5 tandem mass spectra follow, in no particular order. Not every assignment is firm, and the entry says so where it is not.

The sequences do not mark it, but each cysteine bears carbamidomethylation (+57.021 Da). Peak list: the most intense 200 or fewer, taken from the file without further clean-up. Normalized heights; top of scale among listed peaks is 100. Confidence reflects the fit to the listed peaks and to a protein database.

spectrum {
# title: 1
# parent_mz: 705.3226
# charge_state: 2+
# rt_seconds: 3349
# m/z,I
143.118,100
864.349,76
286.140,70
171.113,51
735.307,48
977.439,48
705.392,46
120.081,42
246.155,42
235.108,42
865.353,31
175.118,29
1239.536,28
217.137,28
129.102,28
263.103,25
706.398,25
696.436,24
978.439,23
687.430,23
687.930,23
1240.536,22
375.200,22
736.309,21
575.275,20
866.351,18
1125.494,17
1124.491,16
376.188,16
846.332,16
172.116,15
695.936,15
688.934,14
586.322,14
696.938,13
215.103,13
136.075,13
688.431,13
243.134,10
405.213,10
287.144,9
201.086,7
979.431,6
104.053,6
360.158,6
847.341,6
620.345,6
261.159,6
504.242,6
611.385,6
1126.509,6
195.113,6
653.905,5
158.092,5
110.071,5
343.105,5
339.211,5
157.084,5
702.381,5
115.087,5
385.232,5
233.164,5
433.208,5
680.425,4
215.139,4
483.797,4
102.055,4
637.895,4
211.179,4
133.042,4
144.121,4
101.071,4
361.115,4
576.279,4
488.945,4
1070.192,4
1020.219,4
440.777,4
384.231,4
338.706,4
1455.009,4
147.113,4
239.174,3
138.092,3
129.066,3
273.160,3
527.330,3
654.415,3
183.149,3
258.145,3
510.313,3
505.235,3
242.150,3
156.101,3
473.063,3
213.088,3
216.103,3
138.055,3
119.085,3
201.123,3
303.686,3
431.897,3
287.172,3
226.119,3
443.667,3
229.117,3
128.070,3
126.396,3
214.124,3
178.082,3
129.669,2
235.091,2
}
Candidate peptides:
1. AVDFLECAEEAR | 0.99
Mass error: +1.0 ppm
Peak annotations:
175.118	y1 +R
246.155	y2 +A
375.200	y3 +E
504.242	y4 +E
575.275	y5 +A
735.307	y6 +C
864.349	y7 +E
977.439	y8 +L
1124.491	y9 +F
1239.536	y10 +D
171.113	b2 +AV
286.140	b3 +D
433.208	b4 +F
158.092	y1-NH3
846.332	y7-H2O
143.118	a2
258.145	a3
405.213	a4
201.086	int. AE
215.103	int. VD
215.139	int. LE-CO
233.164	int. FL-CO
235.108	int. DF-CO
243.134	int. LE
261.159	int. FL
263.103	int. DF
343.105	int. ECA-H2O
361.115	int. ECA
376.188	int. DFL
102.055	imm. E
120.081	imm. F
133.042	imm. C(cam)
144.121	a2+i
172.116	b2+i
287.144	b3+i
576.279	y5+i
736.309	y6+i
847.341	y7-H2O+i
865.353	y7+i
866.351	y7+2i
978.439	y8+i
1125.494	y9+i
1240.536	y10+i

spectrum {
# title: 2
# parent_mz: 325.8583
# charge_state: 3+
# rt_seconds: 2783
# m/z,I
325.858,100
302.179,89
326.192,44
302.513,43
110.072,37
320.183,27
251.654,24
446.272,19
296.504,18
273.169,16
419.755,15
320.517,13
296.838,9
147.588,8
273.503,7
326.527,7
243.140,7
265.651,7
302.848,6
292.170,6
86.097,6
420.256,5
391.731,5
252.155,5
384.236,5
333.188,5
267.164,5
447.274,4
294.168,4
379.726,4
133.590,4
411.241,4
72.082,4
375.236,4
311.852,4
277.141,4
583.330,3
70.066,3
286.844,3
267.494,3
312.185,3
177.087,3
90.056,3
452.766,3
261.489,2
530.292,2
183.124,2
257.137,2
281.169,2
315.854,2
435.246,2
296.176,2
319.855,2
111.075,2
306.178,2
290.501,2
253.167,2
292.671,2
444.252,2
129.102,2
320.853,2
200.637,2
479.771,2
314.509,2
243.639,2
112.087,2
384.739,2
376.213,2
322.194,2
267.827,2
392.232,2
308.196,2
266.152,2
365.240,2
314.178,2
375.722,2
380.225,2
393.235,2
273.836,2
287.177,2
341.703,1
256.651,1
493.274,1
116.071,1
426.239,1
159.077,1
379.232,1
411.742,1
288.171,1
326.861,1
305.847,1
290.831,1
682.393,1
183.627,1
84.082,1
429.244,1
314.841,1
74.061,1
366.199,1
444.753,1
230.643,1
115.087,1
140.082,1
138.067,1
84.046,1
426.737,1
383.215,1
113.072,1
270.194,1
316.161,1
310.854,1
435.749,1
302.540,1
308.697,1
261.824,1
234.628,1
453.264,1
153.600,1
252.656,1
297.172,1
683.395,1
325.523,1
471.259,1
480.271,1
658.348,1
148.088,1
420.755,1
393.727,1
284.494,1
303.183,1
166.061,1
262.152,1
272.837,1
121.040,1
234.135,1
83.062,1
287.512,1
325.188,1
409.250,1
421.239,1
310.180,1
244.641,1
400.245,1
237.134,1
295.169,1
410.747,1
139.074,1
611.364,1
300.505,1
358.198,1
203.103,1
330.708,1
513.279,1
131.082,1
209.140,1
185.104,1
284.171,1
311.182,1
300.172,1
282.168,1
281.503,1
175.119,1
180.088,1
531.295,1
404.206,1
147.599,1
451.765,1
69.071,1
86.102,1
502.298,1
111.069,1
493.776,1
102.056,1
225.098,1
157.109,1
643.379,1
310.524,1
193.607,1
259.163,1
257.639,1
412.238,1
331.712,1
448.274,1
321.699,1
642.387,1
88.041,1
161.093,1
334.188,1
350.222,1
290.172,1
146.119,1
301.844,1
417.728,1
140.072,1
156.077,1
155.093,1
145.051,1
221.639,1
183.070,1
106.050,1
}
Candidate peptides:
1. HRVHLRSA | 0.99
Mass error: +0.9 ppm
Peak annotations:
90.056	y1 +A
177.087	y2 +S
333.188	y3 +R
446.272	y4 +L
583.330	y5 +H
292.170	y5^2
341.703	y6^2 +V
419.755	y7^2 +R
294.168	b2 +HR
147.588	b2^2
530.292	b4 +VH
265.651	b4^2
643.379	b5 +L
322.194	b5^2
400.245	b6^2 +R
159.077	y2-H2O
316.161	y3-NH3
429.244	y4-NH3
410.747	y7-H2O^2
411.241	y7-NH3^2
277.141	b2-NH3
139.074	b2-NH3^2
376.213	b3-NH3
257.137	b4-NH3^2
391.731	b6-NH3^2
435.246	b7-NH3^2
365.240	a3
502.298	a4
319.855	p-H2O^3
320.183	p-NH3^3
325.858	p^3
209.140	int. VH-CO
237.134	int. VH
270.194	int. LR
350.222	int. VHL
393.235	int. RVH
72.082	imm. V
86.097	imm. L/I
110.072	imm. H
112.087	imm. R-NH3
111.075	imm. H+i
148.088	b2^2+i
257.639	b4-NH3^2+i
266.152	b4^2+i
292.671	y5^2+i
295.169	b2+i
320.517	p-NH3^3+i
320.853	p-NH3^3+2i
326.192	p^3+i
326.527	p^3+2i
326.861	p^3+3i
334.188	y3+i
392.232	b6-NH3^2+i
411.742	y7-NH3^2+i
420.256	y7^2+i
420.755	y7^2+2i
435.749	b7-NH3^2+i
447.274	y4+i
448.274	y4+2i
531.295	b4+i

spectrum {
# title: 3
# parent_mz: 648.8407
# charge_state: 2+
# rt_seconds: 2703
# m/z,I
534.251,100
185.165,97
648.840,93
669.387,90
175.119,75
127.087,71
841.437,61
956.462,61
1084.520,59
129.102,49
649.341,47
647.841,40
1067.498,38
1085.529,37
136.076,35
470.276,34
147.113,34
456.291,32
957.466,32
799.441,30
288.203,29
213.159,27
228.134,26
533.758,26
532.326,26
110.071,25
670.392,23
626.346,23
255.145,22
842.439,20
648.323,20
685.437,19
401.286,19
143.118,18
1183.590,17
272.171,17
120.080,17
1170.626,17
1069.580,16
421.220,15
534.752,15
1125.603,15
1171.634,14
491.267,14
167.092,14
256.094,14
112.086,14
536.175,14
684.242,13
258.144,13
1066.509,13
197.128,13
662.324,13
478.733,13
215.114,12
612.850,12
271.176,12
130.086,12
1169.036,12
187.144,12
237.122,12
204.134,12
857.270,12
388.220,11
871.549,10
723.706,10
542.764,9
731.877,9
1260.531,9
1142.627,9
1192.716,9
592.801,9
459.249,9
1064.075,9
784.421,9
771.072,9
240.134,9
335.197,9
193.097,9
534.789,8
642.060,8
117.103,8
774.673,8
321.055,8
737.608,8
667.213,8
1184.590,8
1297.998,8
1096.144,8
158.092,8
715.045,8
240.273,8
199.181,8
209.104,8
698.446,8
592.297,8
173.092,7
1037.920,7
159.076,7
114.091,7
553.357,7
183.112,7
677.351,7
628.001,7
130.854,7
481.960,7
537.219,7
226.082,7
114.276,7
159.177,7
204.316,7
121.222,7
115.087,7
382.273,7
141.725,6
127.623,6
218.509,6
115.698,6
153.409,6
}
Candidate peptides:
1. IVQDGDHMIIR | 0.99
Mass error: +1.0 ppm
Peak annotations:
175.119	y1 +R
288.203	y2 +I
401.286	y3 +I
532.326	y4 +M
669.387	y5 +H
335.197	y5^2
784.421	y6 +D
841.437	y7 +G
421.220	y7^2
956.462	y8 +D
478.733	y8^2
1084.520	y9 +Q
542.764	y9^2
1183.590	y10 +V
592.297	y10^2
213.159	b2 +IV
158.092	y1-NH3
271.176	y2-NH3
1066.509	y9-H2O
1067.498	y9-NH3
533.758	y9-H2O^2
534.251	y9-NH3^2
185.165	a2
648.840	p^2
228.134	int. VQ
110.071	imm. H
112.086	imm. R-NH3
534.752	y9-NH3^2+i
592.801	y10^2+i
649.341	p^2+i
670.392	y5+i
842.439	y7+i
957.466	y8+i
1085.529	y9+i
1184.590	y10+i

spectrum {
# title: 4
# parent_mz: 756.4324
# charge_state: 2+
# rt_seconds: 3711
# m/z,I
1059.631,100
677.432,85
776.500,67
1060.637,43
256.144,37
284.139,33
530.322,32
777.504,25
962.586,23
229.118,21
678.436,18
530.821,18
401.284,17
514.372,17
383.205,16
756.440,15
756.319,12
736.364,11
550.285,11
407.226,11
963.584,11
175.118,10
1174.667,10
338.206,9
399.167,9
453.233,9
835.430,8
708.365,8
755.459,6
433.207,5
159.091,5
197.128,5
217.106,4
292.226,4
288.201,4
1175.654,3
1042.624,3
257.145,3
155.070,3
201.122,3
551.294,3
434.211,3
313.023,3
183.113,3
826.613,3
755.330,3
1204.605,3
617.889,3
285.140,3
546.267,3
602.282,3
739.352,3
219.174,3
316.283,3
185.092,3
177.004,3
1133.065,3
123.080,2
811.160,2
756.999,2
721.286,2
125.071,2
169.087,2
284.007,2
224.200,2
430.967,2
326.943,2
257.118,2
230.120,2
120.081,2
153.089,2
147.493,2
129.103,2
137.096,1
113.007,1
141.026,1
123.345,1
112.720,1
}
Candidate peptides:
1. [Gln->pyro-Glu]-QILDPWVYILLR | 0.80
2. [Gln->pyro-Glu]-QILDPWVYLLLR | 0.20
Peak annotations (first sequence):
175.118	y1 +R
288.201	y2 +L
401.284	y3 +L
514.372	y4 +I
677.432	y5 +Y
776.500	y6 +V
962.586	y7 +W
1059.631	y8 +P
530.322	y8^2
1174.667	y9 +D
338.206	b3 +[Gln->pyro-Glu]-QIL
453.233	b4 +D
550.285	b5 +P
736.364	b6 +W
835.430	b7 +V
197.128	a2
708.365	a6
201.122	int. LD-CO
229.118	int. LD
256.144	int. PW-CO
284.139	int. PW
383.205	int. PWV
399.167	int. DPW
546.267	int. PWVY
159.091	imm. W
230.120	int. LD+i
257.145	int. PW-CO+i
285.140	int. PW+i
530.821	y8^2+i
678.436	y5+i
777.504	y6+i
963.584	y7+i
1060.637	y8+i

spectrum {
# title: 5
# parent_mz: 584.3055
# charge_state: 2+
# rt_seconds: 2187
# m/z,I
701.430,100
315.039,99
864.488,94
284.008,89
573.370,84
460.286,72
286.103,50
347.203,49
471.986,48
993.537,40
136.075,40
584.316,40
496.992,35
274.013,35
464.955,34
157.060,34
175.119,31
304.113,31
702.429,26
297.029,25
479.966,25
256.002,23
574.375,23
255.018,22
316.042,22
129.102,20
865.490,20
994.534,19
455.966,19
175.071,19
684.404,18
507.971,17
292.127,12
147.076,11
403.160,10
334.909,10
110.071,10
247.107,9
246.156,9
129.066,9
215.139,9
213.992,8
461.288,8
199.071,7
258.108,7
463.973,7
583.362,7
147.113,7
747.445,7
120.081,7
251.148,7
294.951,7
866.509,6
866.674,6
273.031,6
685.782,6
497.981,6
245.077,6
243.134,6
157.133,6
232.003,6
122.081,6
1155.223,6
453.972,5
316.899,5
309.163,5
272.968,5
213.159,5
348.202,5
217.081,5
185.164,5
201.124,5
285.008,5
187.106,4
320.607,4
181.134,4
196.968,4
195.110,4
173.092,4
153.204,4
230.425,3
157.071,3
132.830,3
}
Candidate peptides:
1. SSEYQILTAR | 0.99
Mass error: +2.8 ppm
Peak annotations:
175.119	y1 +R
246.156	y2 +A
347.203	y3 +T
460.286	y4 +L
573.370	y5 +I
701.430	y6 +Q
864.488	y7 +Y
993.537	y8 +E
175.071	b2 +SS
304.113	b3 +E
684.404	y6-NH3
157.060	b2-H2O
286.103	b3-H2O
147.076	a2
173.092	int. TA
199.071	int. SE-H2O
215.139	int. LT
217.081	int. SE
292.127	int. YQ
136.075	imm. Y
461.288	y4+i
574.375	y5+i
702.429	y6+i
865.490	y7+i
994.534	y8+i

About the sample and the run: The material is from Homo sapiens. Fragmentation technique: HCD.